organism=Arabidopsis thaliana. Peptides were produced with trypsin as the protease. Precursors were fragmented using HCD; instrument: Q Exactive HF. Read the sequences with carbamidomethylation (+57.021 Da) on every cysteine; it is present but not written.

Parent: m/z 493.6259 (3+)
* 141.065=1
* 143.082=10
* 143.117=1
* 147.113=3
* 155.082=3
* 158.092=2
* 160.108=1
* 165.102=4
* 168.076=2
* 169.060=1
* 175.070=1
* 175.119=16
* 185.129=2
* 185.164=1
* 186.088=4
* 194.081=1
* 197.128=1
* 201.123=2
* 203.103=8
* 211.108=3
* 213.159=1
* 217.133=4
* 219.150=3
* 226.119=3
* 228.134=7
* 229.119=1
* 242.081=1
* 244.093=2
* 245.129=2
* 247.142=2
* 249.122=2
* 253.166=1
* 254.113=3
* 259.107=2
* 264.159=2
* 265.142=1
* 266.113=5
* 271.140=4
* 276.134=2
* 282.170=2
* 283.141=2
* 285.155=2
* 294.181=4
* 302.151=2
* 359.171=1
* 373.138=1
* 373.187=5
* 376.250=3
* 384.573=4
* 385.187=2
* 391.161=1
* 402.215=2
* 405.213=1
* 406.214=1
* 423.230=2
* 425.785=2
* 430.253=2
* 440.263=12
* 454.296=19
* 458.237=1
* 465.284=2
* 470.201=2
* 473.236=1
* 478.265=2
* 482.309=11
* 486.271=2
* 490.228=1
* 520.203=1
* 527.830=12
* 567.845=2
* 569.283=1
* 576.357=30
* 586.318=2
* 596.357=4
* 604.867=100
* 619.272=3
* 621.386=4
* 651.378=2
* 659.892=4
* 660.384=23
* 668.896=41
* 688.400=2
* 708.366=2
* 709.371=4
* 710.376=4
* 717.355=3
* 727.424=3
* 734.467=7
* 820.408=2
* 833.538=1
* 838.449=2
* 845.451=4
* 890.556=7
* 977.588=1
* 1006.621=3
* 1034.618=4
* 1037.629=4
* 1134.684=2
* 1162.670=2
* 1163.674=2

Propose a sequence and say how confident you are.
#1 [Carbamyl]-VQGPFGVIRPPLR	fairly confident

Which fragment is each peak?
143.08: b1
155.08: internal GP
158.09: y1-NH3
175.12: y1
185.16: internal VI-CO
186.09: internal QG
213.16: internal VI
217.13: internal PF-CO
245.13: internal PF
254.11: b2-NH3
271.14: b2
283.14: internal QGP
302.15: internal GPF
359.17: internal GPFG
376.25: y6^2
384.57: y10^3
425.79: y7^2
454.30: y8^2
465.28: y4-NH3
482.31: y4
527.83: y9^2
567.85: y10-NH3^2
576.36: y10^2
596.36: y11-NH3^2
604.87: y11^2
621.39: y5-NH3
660.38: y12-NH3^2
668.90: y12^2
734.47: y6-NH3
833.54: y7-NH3
890.56: y8-NH3
1037.63: y9-NH3
1134.68: y10-NH3